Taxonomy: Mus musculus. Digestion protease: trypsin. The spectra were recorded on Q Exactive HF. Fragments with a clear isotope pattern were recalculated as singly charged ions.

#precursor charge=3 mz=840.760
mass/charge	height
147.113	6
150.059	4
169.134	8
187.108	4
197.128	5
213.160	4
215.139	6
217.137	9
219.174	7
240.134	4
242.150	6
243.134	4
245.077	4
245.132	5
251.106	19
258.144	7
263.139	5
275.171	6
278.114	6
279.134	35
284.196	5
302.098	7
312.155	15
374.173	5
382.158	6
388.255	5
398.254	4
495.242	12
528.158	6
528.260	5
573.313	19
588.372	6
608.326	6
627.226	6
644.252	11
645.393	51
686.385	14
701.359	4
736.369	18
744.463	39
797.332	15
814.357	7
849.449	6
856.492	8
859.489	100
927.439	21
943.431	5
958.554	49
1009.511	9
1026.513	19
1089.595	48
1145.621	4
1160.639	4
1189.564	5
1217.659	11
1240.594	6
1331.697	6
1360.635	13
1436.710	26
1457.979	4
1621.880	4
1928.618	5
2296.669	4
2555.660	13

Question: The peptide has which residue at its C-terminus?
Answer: Lysine, i.e. K.

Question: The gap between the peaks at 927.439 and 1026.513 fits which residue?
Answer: Gap: 99.074 | Match: valine (V) | Residue mass: 99.068

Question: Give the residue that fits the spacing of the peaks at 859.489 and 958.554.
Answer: Gap: 99.065 | Match: valine (V) | Residue mass: 99.068

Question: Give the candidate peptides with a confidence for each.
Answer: DGEENVGLIVYNGAMVDVGSLLQK - very strong

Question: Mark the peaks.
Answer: y(1) 147.113; y(2) 275.171; y(3) 388.255; y(5) 588.372; y(6) 645.393; y(7) 744.463; y(8) 859.489; y(9) 958.554; y(10) 1089.595; y(11) 1160.639; y(12) 1217.659; y(13) 1331.697; b(3) 302.098; b(6) 644.252; b(8) 814.357; b(9) 927.439; b(10) 1026.513; b(11) 1189.564; b(13) 1360.635; y(2)-NH3 258.144; b(5)-NH3 528.158; b(6)-NH3 627.226; b(8)-NH3 797.332; IV internal 213.160; LQ internal 242.150; VY internal 263.139; YN internal 278.114; GLI internal 284.196

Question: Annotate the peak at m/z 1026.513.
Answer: m/z 1026.513 is due to b(10), that is, the first 10 residues (DGEENVGLIV), charge 1+.